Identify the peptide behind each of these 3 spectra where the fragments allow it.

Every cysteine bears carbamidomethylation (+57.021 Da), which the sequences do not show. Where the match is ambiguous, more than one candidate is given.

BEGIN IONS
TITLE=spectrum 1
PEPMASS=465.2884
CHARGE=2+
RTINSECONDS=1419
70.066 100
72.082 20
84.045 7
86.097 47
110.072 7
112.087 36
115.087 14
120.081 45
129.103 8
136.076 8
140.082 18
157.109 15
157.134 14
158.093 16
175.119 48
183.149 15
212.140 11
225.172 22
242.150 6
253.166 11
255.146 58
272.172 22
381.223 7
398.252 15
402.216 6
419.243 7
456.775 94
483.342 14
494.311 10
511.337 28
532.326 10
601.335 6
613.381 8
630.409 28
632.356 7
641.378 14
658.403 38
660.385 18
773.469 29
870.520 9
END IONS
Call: RLQLFPR, 99%
Share of listed intensity explained: 81%
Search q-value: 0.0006
Observed mass: 928.562 Da
Fragment ions: 70.07 [imm P], 84.05 [imm Q-NH3], 86.10 [imm L/I], 112.09 [imm R-NH3], 120.08 [imm F], 157.11 [y1-H2O], 158.09 [y1-NH3], 175.12 [y1], 242.15 [int(LQ)], 253.17 [b2-NH3], 255.15 [y2-NH3], 272.17 [y2], 381.22 [b3-NH3], 398.25 [b3], 402.22 [y3-NH3], 419.24 [y3], 456.78 [precursor-NH3++], 483.34 [a4], 494.31 [b4-NH3], 511.34 [b4], 532.33 [y4], 630.41 [a5], 641.38 [b5-NH3], 658.40 [b5], 660.39 [y5], 773.47 [y6]

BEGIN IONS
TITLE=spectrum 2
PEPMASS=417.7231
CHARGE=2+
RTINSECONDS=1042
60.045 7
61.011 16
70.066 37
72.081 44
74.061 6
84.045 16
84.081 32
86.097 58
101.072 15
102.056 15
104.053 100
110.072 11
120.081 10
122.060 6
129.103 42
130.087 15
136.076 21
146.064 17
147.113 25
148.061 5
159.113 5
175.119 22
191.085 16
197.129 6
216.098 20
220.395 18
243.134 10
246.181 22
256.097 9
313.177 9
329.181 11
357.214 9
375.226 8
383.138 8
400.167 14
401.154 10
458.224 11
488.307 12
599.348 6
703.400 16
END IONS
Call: MSQLEVK, 90%
Share of listed intensity explained: 68%
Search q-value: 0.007
Observed mass: 833.432 Da
Fragment ions: 60.05 [imm S], 72.08 [imm V], 84.05 [imm E-H2O], 84.08 [imm K-NH3], 86.10 [imm L/I], 101.07 [imm Q], 102.06 [imm E], 104.05 [imm M], 129.10 [y1-H2O], 130.09 [y1-NH3], 147.11 [y1], 191.09 [a2], 216.10 [int(SQ)], 243.13 [int(LE)], 246.18 [y2], 329.18 [int(SQL)], 357.21 [y3-H2O], 375.23 [y3], 458.22 [int(SQLE)], 488.31 [y4], 703.40 [y6]

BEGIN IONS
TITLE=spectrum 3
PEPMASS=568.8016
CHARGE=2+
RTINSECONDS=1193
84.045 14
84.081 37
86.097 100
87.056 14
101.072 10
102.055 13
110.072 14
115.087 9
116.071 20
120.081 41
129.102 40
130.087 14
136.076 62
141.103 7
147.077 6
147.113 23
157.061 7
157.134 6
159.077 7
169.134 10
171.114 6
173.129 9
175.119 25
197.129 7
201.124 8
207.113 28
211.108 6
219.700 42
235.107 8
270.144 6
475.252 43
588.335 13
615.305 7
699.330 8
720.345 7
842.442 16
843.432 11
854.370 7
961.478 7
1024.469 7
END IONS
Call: AYNTVIPSSGK, 75% or another sequence or form, 25%
Observed mass: 1135.589 Da
Fragment ions: 84.08 [imm K-NH3], 86.10 [imm L/I], 87.06 [imm N], 129.10 [y1-H2O], 130.09 [y1-NH3], 136.08 [imm Y], 147.11 [y1], 173.13 [int(TV-CO)], 201.12 [int(TV)], 207.11 [a2], 235.11 [b2], 475.25 [y5], 588.34 [y6]

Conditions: The protein sample was treated with trypsin for digestion. Fragmentation was carried out by HCD, with Q Exactive HF as the instrument.